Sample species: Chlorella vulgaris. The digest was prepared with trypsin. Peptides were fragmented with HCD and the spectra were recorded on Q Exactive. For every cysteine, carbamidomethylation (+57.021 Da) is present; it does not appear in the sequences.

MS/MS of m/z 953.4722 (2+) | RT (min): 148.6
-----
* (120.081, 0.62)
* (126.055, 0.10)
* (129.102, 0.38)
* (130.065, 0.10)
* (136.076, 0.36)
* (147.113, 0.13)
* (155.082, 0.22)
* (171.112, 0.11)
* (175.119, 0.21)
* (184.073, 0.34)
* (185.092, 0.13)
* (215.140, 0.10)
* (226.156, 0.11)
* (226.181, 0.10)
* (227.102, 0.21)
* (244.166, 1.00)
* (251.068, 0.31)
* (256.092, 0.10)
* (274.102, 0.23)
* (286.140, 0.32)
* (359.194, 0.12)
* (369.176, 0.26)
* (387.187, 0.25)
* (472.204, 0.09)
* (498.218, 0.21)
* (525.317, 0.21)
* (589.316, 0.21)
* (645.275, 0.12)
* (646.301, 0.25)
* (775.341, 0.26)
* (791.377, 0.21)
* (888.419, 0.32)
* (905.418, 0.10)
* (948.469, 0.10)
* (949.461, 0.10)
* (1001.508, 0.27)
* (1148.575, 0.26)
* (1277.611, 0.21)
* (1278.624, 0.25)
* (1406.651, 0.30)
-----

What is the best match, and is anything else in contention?
* IGDTLEEFLLEAESDPK (confidence 0.99)

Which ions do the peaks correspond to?
147.113,y1
244.166,y2
359.194,y3
646.301,y6
775.341,y7
888.419,y8
1001.508,y9
1148.575,y10
1277.611,y11
1406.651,y12
171.112,b2
286.140,b3
387.187,b4
905.418,b8
129.102,y1-H2O
226.156,y2-H2O
369.176,b4-H2O
215.140,internal TL
256.092,internal GDT-H2O
274.102,internal GDT
120.081,imm(F)
1278.624,y11 isotope

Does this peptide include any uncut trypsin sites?
None present.

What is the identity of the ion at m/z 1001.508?
The signal at m/z 1001.508 is annotated y9: the last 9 residues (LLEAESDPK), charge 1+.

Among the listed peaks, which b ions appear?
b2, b3, b4 and b8.